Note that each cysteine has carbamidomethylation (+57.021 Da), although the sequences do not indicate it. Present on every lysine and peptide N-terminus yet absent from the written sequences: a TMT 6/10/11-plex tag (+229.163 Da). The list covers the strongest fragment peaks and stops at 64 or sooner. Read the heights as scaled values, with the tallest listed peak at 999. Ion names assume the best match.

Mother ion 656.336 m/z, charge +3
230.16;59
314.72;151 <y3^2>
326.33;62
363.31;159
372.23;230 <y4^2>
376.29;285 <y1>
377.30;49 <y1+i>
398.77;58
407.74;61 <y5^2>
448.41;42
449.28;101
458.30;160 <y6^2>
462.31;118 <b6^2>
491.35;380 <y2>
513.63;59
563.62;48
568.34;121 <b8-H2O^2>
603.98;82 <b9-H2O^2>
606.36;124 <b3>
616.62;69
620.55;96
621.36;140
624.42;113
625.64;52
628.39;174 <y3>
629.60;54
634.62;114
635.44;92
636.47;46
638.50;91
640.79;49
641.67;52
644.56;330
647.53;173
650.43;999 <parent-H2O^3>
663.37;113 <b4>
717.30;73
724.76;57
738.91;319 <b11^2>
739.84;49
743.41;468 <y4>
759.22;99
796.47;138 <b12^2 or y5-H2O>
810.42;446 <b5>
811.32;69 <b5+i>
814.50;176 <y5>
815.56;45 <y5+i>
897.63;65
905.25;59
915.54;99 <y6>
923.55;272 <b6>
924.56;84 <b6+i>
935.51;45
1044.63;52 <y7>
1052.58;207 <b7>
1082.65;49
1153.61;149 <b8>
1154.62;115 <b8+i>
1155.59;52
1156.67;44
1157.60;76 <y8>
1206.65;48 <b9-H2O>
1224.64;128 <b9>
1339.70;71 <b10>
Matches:
#1 DNFGFIETAN[Deamidated]HDK (prob. 0.99)
PTMs: deamidation on N10; Molecular formula: C82[13C]8H133N19[15N]2O28; Species: Homo sapiens; Residues the ladder does not order: D1-F3

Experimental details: The specimen is from Homo sapiens. The sample: run type: fraction series; strain: Jurkat; material: cells; health: T-cell acute lymphoblastic leukemia cell line; time: 4 hours; tmt channels: vehicle (DMSO) x3, ALV1 1 µM, ALV2 1 µM; fraction: 11. Digest: trypsin. The instrument was Orbitrap Fusion Lumos, and the fragmentation method was CID. The fragment scans are low resolution (about ±0.5 m/z).